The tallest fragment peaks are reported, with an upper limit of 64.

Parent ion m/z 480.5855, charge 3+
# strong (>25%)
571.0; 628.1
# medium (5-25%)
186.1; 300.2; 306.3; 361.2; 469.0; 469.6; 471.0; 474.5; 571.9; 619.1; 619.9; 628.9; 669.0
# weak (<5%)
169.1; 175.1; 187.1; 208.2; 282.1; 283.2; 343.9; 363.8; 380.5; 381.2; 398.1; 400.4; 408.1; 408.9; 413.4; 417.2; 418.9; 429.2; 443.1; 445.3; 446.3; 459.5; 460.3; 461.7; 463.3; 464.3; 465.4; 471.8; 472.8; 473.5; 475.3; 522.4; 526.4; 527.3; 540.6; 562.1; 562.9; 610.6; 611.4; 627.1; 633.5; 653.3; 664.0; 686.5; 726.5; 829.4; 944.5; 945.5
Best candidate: GKNPVSMDHLSVR
Match probability: 0.99
Modifications: none; Intensity explained: 61%; Bonds covered: 6 of 12; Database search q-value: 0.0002; Protein: Small nuclear ribonucleoprotein Sm D1 (CHLRE_16g665400v5, A0A2K3CTT9); Residues: 50-62; Species: Chlamydomonas reinhardtii; Observed mass: 1438.735 Da; Residues the ladder does not order: G1-K2, S6-D8, H9-L10, S11-R13
Interpreted peaks: 361.2 = y(3) +SVR, 611.4 = y(5) +HL, 306.3 = y(5)^2, 944.5 = y(8) +SMD, 472.8 = y(8)^2, 522.4 = y(9)^2 +V, 571.0 = y(10)^2 +P, 628.1 = y(11)^2 +N, 186.1 = b(2) +GK, 300.2 = b(3) +N, 829.4 = b(8), 619.1 = y(11)-H2O^2, 282.1 = b(3)-H2O, 945.5 = y(8) iso1

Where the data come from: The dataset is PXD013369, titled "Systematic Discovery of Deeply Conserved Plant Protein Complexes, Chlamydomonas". The sample derives from Chlamydomonas reinhardtii. Sample details: run type: fraction series; strain: UTEX 2337 (cell wall-less); material: whole cells; extract: nuclear extract (CelLytic PN kit); method: size exclusion fractionation (BioSep-SEC-s4000), Orbitrap Fusion; fraction: 27. The protein sample was treated with trypsin for digestion. Low-resolution MS/MS; allow 0.5 m/z on fragment masses.